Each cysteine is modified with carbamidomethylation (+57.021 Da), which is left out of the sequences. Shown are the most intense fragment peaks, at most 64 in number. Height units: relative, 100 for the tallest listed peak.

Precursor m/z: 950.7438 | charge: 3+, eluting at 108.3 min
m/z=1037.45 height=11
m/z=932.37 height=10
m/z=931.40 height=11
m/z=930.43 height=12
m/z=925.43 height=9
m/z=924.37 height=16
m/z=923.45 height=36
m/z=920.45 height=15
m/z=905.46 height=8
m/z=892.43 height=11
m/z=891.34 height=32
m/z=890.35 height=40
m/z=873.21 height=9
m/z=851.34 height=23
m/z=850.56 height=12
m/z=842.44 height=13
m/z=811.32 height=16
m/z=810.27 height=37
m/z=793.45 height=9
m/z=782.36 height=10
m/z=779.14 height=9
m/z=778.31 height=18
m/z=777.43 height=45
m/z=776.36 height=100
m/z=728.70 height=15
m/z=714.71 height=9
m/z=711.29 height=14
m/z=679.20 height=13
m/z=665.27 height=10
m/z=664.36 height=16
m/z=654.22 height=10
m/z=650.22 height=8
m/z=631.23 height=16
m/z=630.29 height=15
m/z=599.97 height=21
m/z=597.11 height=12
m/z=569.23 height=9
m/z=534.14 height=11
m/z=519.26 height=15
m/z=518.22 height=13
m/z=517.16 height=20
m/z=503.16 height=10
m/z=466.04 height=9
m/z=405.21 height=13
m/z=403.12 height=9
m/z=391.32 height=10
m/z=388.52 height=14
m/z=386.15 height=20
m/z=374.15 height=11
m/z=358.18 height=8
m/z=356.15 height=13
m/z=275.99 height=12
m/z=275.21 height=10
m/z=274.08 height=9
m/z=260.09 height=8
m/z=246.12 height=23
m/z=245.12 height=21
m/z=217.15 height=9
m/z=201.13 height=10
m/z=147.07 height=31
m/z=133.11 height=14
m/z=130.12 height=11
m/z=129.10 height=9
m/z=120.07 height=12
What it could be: {"CLEGHGGVLCDEEEDLFNPCQMIK": "99%"}
Modifications: only the fixed ones
Formula: C118H184N32O42S4
Calculated monoisotopic mass: 2849.2129 Da
Error: -1.2 ppm
Backbone bonds with an ion: 18 of 23
Protein: Slit homolog 2 protein (Slit2, Q9R1B9)
Assigned peaks: 776.36 (y6), 777.43 (y6 13C), 890.35 (y7), 810.27 (b8), 923.45 (b9), 147.07 (y1), 246.12 (a2), 599.97 (b11^2), 924.37 (b9 13C), 811.32 (b8 13C), 664.36 (b12^2), 519.26 (y4), 728.70 (b13^2), 133.11 (a1), 711.29 (b7), 356.15 (b7^2), 679.20 (y5), 597.11 (b5), 120.07 (immonium F), 1037.45 (y8), 374.15 (y3-17), 391.32 (y3), 782.36 (a8), 654.22 (b6), 403.12 (b3), 129.10 (y1-18), 274.08 (b2), 793.45 (b14^2), 569.23 (a5)

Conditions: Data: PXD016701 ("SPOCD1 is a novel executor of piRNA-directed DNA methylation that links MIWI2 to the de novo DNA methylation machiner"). The origin of the sample is Mus musculus. Recorded for this sample: material: foetal testis; time: embryonic day 16.5; genotype: Spocd1 HA-tagged (Spocd1HA/+); treatment: benzonase; extract: anti-HA immunoprecipitation. Protein digestion was performed with trypsin. Precursors were fragmented using HCD; instrument: Orbitrap Fusion Lumos. Fragment m/z values are accurate only to about 0.5.